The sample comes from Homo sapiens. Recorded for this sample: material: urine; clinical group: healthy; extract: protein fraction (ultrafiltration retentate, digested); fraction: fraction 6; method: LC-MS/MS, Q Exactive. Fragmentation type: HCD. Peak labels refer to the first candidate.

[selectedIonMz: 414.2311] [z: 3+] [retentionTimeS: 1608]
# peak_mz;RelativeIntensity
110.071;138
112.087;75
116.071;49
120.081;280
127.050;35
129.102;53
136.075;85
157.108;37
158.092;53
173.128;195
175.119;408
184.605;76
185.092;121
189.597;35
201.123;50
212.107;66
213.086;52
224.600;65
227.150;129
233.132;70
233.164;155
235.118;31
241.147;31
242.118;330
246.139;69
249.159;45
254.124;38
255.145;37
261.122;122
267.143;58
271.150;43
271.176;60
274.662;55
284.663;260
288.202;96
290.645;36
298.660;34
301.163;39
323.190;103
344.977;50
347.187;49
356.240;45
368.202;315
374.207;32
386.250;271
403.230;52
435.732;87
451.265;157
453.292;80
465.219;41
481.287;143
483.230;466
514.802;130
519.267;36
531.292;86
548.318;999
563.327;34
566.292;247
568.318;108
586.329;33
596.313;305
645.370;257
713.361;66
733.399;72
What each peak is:
- y1 +R, 175.119
- y2 +L, 288.202
- y3 +Y, 451.265
- y4 +P, 548.318
- y4^2, 274.662
- y5 +P, 645.370
- y5^2, 323.190
- y8^2 +NRL, 514.802
- y9^2 +P, 563.327
- b2 +DP, 213.086
- b4 +NR, 483.230
- b4^2, 242.118
- b5 +L, 596.313
- b5^2, 298.660
- b6^2 +P, 347.187
- y1-H2O, 157.108
- y1-NH3, 158.092
- y2-NH3, 271.176
- y4-NH3, 531.292
- b4-H2O, 465.219
- a2, 185.092
- a5, 568.318
- internal PY, 261.122
- internal NR, 271.150
- internal PNR, 368.202
- internal PYL, 374.207
- internal PNRL, 481.287
- imm(R-NH3), 112.087
- imm(Y), 136.075
Interpretation: DPNRLPPYLR, probability 99%
Modifications: none | Formula: C56H89N17O15 | Matched intensity: 61% | Protein match: Melanotransferrin (MELTF, P08582) | Residues: 358-367 | Protein's organism: Homo sapiens | Precursor neutral mass: 1239.671 Da